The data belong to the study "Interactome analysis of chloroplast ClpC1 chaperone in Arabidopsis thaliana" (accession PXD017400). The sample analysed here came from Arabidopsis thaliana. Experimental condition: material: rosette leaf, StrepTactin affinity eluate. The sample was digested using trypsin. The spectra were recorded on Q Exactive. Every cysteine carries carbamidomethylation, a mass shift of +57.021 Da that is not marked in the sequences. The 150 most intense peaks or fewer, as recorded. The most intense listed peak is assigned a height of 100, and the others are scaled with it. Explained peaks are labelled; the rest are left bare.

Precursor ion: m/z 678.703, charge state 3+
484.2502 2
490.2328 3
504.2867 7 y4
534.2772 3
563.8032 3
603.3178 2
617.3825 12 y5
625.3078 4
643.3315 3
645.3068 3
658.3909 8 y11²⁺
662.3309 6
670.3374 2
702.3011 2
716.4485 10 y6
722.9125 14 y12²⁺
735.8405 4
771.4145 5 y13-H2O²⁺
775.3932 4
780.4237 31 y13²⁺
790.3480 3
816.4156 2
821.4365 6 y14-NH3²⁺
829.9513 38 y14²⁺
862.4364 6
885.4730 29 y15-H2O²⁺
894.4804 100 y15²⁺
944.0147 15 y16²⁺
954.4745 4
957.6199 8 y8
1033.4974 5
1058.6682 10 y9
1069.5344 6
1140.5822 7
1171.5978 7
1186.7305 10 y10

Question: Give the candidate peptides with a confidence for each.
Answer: FVEVDEEQTKLVLSNRK 99%

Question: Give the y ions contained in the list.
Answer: y4, y5, y6, y8, y9, y10, y11, y12, y13, y14, y15 and y16.